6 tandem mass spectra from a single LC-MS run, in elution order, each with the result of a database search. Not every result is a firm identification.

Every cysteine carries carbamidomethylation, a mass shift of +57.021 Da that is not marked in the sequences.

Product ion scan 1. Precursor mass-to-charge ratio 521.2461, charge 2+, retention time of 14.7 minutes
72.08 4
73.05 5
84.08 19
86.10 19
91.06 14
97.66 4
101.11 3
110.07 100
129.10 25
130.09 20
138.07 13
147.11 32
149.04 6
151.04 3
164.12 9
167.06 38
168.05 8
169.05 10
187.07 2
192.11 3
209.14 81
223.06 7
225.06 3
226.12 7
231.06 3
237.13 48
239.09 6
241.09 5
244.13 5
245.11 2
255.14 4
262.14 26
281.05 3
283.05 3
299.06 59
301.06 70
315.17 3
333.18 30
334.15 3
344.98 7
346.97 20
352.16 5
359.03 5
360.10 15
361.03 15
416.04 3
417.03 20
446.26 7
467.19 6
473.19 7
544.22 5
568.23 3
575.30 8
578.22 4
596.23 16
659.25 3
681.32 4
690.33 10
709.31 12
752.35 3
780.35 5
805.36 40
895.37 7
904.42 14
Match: HVN(deam)N(deam)EIADK
P(correct): 0.99
Modifications: deamidation on N3 and deamidation on N4
Explained intensity: 62%
Precursor neutral mass: 1040.478 Da
Order taken from the database: none
What each peak is:
| m/z | ion |
|---|---|
| 72.08 | imm(V) |
| 84.08 | imm(K-NH3) |
| 86.10 | imm(L/I) |
| 101.11 | imm(K) |
| 110.07 | imm(H) |
| 129.10 | y1-H2O |
| 130.09 | y1-NH3 |
| 147.11 | y1 |
| 187.07 | internal-AD |
| 209.14 | a2 |
| 231.06 | internal-N(deam)N(deam) |
| 237.13 | b2 |
| 244.13 | y2-H2O |
| 245.11 | y2-NH3 |
| 262.14 | y2 |
| 315.17 | y3-H2O |
| 333.18 | y3 |
| 334.15 | b3-H2O |
| 352.16 | b3 |
| 360.10 | internal-N(deam)N(deam)E |
| 446.26 | y4 |
| 467.19 | b4 |
| 473.19 | internal-N(deam)N(deam)EI |
| 568.23 | a5 |
| 575.30 | y5 |
| 578.22 | b5-H2O |
| 596.23 | b5 |
| 681.32 | a6 |
| 690.33 | y6 |
| 709.31 | b6 |
| 752.35 | a7 |
| 780.35 | b7 |
| 805.36 | y7 |
| 895.37 | b8 |
| 904.42 | y8 |

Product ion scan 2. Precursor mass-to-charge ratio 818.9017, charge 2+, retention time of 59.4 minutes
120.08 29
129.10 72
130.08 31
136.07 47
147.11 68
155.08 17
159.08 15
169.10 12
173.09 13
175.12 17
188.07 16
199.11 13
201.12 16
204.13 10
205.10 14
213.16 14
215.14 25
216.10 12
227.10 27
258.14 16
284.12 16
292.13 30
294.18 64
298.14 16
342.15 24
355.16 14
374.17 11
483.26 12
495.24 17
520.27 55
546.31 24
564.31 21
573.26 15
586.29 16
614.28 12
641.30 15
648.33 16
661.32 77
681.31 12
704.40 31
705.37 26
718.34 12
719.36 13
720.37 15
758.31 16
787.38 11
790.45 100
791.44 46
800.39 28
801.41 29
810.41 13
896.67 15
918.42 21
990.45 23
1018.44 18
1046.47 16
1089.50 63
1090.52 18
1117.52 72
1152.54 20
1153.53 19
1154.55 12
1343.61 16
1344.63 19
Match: not identified
Precursor neutral mass: 1635.789 Da

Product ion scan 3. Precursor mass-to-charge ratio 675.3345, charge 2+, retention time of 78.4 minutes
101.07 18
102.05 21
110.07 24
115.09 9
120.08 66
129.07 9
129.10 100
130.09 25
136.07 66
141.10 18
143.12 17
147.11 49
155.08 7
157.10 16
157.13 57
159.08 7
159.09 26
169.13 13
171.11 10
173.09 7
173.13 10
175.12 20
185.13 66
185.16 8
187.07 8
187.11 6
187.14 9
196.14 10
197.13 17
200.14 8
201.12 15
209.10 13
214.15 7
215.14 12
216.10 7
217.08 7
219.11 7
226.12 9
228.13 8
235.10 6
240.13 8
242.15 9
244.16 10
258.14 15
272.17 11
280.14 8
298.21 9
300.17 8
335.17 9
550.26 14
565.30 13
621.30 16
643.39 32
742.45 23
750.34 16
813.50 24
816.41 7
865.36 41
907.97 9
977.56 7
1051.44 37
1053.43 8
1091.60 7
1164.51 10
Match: AIIWDEASQGMK selected as M+1
P(correct): 0.99
Modifications: none
Explained intensity: 44%
Precursor neutral mass: 1348.654 Da (M+1 peak)
Order taken from the database: A1-I2, S8-Q9, G10-M11
What each peak is:
| m/z | ion |
|---|---|
| 101.07 | imm(Q) |
| 102.05 | imm(E) |
| 129.10 | y1-H2O |
| 130.09 | y1-NH3 |
| 147.11 | y1 |
| 157.13 | a2 |
| 159.09 | imm(W) |
| 185.13 | b2 |
| 298.21 | b3 |
| 335.17 | y3 |
| 550.26 | y5 |
| 621.30 | y6 |
| 750.34 | y7 |
| 865.36 | y8 |
| 1051.44 | y9 |
| 1164.51 | y10 |

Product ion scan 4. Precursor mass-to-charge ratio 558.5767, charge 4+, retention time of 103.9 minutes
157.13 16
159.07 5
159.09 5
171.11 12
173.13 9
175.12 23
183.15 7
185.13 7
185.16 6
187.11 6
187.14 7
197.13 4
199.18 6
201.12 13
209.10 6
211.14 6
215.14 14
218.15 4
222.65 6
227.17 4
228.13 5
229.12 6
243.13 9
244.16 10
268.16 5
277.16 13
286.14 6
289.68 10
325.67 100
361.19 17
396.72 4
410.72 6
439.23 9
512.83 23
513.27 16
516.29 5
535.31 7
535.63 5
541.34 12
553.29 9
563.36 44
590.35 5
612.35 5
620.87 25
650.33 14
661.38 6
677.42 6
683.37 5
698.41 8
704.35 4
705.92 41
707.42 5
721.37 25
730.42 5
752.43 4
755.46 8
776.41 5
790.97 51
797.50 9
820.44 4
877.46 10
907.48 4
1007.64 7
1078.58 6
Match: HARIGN(deam)AVGLDTPLSALRVLR selected as M+1
P(correct): 0.90
Modifications: deamidation on N6
Explained intensity: 74%
Precursor neutral mass: 2230.278 Da (M+1 peak)
Order taken from the database: R3-G5, P13-L20
What each peak is:
| m/z | ion |
|---|---|
| 157.13 | internal-AL-CO |
| 159.07 | internal-SA |
| 171.11 | internal-IG |
| 173.13 | internal-LS-CO |
| 175.12 | y1 |
| 183.15 | internal-PL-CO |
| 185.13 | internal-AL |
| 201.12 | internal-LS |
| 209.10 | b2 |
| 211.14 | internal-PL |
| 228.13 | internal-AVG |
| 229.12 | internal-LD |
| 268.16 | b5++ |
| 286.14 | internal-IGN(deam) |
| 325.67 | b6++ |
| 361.19 | b7++ |
| 410.72 | b8++ |
| 439.23 | b9++ |
| 512.83 | y9++ |
| 535.31 | b5 |
| 553.29 | b11++ |
| 563.36 | y10++ |
| 612.35 | y11-NH3++ |
| 620.87 | y11++ |
| 650.33 | b6 |
| 677.42 | y12++ |
| 698.41 | y20+++ |
| 704.35 | b7-NH3 |
| 705.92 | y13++ |
| 721.37 | b7 |
| 755.46 | y14++ |
| 790.97 | y15++ |
| 797.50 | y7-NH3 |
| 820.44 | b8 |
| 877.46 | b9 |
| 1007.64 | y9-NH3 |

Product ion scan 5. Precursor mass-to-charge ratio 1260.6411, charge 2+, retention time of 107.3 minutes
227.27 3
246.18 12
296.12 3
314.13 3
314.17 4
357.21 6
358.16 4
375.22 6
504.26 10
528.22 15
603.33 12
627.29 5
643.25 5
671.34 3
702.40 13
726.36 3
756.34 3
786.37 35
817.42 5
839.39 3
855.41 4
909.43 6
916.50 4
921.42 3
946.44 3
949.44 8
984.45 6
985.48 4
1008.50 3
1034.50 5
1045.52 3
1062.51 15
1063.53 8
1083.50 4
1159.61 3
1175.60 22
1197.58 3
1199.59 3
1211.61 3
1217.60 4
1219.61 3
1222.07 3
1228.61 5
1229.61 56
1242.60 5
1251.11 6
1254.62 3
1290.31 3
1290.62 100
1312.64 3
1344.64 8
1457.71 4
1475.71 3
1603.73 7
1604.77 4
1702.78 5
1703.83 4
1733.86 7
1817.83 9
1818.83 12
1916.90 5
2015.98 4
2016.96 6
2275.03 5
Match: ARESGVADYILDPSEVDVVEEVK selected as M+1
P(correct): 0.90
Modifications: none
Explained intensity: 79%
Precursor neutral mass: 2519.268 Da (M+1 peak)
Order taken from the database: A1-A7, P13-S14, V22-K23
What each peak is:
| m/z | ion |
|---|---|
| 246.18 | y2 |
| 296.12 | internal-PSE-H2O |
| 314.13 | internal-PSE |
| 314.17 | internal-VDV |
| 357.21 | y3-H2O |
| 358.16 | internal-VEE |
| 375.22 | y3 |
| 504.26 | y4 |
| 528.22 | internal-PSEVD |
| 603.33 | y5 |
| 627.29 | internal-PSEVDV |
| 671.34 | b7 |
| 702.40 | y6 |
| 786.37 | b8 |
| 817.42 | y7 |
| 909.43 | b17++ |
| 916.50 | y8 |
| 949.44 | b9 |
| 1008.50 | b19++ |
| 1045.52 | y9 |
| 1062.51 | b10 |
| 1175.60 | b11 |
| 1211.61 | y11-H2O |
| 1229.61 | y11 |
| 1251.11 | precursor-H2O++ |
| 1290.62 | b12 |
| 1344.64 | y12 |
| 1457.71 | y13 |
| 1603.73 | b15 |
| 1733.86 | y15 |
| 1817.83 | b17 |
| 1818.83 | b17 isotope |
| 1916.90 | b18 |
| 2015.98 | b19 |
| 2275.03 | y21-NH3 |

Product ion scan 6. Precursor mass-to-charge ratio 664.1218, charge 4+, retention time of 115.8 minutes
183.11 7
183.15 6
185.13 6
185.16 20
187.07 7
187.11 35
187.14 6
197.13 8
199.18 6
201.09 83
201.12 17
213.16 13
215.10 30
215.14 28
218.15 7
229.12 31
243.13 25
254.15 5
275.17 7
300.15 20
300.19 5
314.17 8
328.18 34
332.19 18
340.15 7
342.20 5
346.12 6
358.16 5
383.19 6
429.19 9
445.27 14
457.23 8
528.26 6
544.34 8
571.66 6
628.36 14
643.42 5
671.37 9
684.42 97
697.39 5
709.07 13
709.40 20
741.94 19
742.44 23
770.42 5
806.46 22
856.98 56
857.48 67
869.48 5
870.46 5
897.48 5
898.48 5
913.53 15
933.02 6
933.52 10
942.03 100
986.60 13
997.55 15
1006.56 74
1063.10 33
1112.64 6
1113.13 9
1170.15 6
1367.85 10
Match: AEIDVLEGLTEDPKRPFVVVLGGAK selected as M+1
P(correct): 0.99
Modifications: none
Explained intensity: 93%
Precursor neutral mass: 2652.458 Da (M+1 peak)
Order taken from the database: A1-E2, P13-R15, P16-V19, A24-K25
What each peak is:
| m/z | ion |
|---|---|
| 185.16 | internal-VL-CO |
| 187.07 | internal-EG |
| 187.11 | internal-DV-CO |
| 187.14 | internal-LT-CO |
| 197.13 | internal-LT-H2O |
| 201.09 | b2 |
| 201.12 | y2-NH3 |
| 213.16 | internal-VL |
| 215.10 | internal-DV |
| 215.14 | internal-LT |
| 218.15 | y2 |
| 229.12 | internal-ID |
| 243.13 | internal-EI |
| 275.17 | y3 |
| 300.15 | internal-LEG |
| 314.17 | b3 |
| 328.18 | internal-IDV |
| 332.19 | y4 |
| 340.15 | internal-EID-H2O |
| 342.20 | internal-VLE |
| 346.12 | internal-TED |
| 358.16 | internal-EID |
| 445.27 | y5 |
| 457.23 | internal-EIDV |
| 528.26 | b5 |
| 544.34 | y6 |
| 571.66 | y16+++ |
| 628.36 | y18+++ |
| 671.37 | y19+++ |
| 684.42 | y13++ |
| 709.07 | y20+++ |
| 709.40 | y20+++ isotope |
| 741.94 | y14++ |
| 742.44 | y14++ isotope |
| 806.46 | y15++ |
| 856.98 | y16++ |
| 857.48 | y16++ isotope |
| 913.53 | y17++ |
| 933.02 | y18-H2O++ |
| 933.52 | y18-NH3++ |
| 942.03 | y18++ |
| 986.60 | y10 |
| 997.55 | y19-H2O++ |
| 1006.56 | y19++ |
| 1063.10 | y20++ |
| 1112.64 | y21++ |
| 1113.13 | y21++ isotope |
| 1170.15 | y22++ |
| 1367.85 | y13 |

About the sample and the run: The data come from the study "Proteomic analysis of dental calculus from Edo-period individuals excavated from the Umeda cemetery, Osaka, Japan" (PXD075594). Palaeoproteomic analysis of dental calculus from premodern commoners buried in an urban cemetery, used to identify dietary proteins and assess the accessibility of food items. Calculus from each individual was extracted separately, and EDTA and pellet fractions were analysed by LC-MS/MS alongside bone collagen stable isotope analysis. Experimental condition: organism: Homo sapiens; material: dental calculus (archaeological). The protein sample was treated with trypsin for digestion. Precursors were fragmented using HCD; instrument: Q Exactive Plus.